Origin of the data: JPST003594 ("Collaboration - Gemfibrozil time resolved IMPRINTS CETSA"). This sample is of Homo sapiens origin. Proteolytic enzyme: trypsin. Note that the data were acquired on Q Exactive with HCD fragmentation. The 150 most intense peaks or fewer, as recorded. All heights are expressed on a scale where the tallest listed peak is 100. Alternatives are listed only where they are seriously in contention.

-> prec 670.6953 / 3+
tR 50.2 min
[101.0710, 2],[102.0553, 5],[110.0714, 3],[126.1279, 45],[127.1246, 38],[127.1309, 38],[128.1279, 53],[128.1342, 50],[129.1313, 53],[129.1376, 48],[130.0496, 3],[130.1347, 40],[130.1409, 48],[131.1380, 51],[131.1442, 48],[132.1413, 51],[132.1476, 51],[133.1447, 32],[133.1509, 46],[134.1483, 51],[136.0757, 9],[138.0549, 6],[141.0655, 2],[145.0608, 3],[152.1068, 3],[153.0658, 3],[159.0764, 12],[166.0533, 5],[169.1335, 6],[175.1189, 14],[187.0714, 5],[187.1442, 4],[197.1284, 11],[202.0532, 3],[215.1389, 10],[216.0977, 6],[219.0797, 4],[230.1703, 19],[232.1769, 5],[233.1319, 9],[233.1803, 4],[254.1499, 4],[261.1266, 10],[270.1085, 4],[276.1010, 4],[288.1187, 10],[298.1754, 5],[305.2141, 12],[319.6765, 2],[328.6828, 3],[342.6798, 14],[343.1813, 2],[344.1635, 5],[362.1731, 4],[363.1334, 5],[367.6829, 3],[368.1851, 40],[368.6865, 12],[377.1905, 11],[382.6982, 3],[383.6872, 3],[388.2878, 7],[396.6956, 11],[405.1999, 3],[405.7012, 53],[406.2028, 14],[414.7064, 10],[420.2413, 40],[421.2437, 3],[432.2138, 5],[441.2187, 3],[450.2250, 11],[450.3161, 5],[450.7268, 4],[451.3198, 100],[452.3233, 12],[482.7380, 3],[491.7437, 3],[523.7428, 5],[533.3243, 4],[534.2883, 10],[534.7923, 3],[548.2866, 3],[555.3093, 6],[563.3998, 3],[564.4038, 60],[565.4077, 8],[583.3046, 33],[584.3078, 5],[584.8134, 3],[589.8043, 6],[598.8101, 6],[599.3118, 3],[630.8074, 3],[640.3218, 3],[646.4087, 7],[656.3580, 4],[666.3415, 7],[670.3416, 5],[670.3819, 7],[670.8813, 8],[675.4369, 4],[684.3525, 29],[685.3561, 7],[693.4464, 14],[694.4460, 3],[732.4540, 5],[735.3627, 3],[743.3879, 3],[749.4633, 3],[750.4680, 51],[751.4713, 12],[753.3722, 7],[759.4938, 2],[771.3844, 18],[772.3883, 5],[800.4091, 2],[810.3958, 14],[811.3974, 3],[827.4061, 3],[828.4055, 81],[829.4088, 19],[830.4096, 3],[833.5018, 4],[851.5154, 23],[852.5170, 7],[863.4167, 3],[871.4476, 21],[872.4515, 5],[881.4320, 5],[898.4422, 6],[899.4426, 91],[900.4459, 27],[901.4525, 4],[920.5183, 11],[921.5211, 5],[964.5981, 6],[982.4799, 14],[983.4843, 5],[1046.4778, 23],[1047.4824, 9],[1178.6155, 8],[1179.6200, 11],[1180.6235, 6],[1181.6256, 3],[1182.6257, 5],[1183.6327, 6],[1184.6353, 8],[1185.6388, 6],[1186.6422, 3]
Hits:
- (tmtpro)-DYTSGAM(ox)LTGELK(tmtpro) (99%)
Calculated monoisotopic mass: 2009.0636 Da | Source protein: Tryptophan--tRNA ligase, cytoplasmic (WARS1, P23381) | Protein positions: 419-431 | Residues the ladder does not order: none
What each peak is: imm E 102.06; reporter 126.13; reporter 127.12; reporter 127.13; reporter 128.13; reporter 128.13; reporter 129.13; reporter 129.14; reporter 130.13; reporter 130.14; reporter 131.14; reporter 131.14; reporter 132.14; reporter 132.15; reporter 133.14; reporter 133.15; reporter 134.15; imm Y 136.08; int TG-H2O 141.07; int SG 145.06; int TG 159.08; int GE 187.07; int LT-CO 187.14; int LT-H2O 197.13; int LT 215.14; int SGA 216.10; int AM(ox) 219.08; int M(ox)L-CO 233.13; int M(ox)L 261.13; int TGE-H2O 270.11; int GAM(ox) 276.10; int TGE 288.12; intact tag 305.21; int M(ox)LT-H2O 344.16; int M(ox)LT 362.17; int SGAM(ox) 363.13; b1 420.24; b1 isotope 421.24; y1 451.32; y1 isotope 452.32; a2 555.31; y2 564.40; y2 isotope 565.41; b2 583.30; b2 isotope 584.31; a3 656.36; b3-H2O 666.34; y3-H2O 675.44; b3 684.35; b3 isotope 685.36; y3 693.45; y3 isotope 694.45; y4-H2O 732.45; a4 743.39; y4 750.47; y4 isotope 751.47; b4-H2O 753.37; b4 771.38; b4 isotope 772.39; a5 800.41; b5-H2O 810.40; b5-H2O isotope 811.40; b5 828.41; b5 isotope 829.41; b5 2nd isotope 830.41; y5-H2O 833.50; y5 851.52; y5 isotope 852.52; a6 871.45; a6 isotope 872.45; b6-H2O 881.43; b6 899.44; b6 isotope 900.45; b6 2nd isotope 901.45; y6 964.60; b7-CH4SO 982.48; b7-CH4SO isotope 983.48; b7 1046.48; b7 isotope 1047.48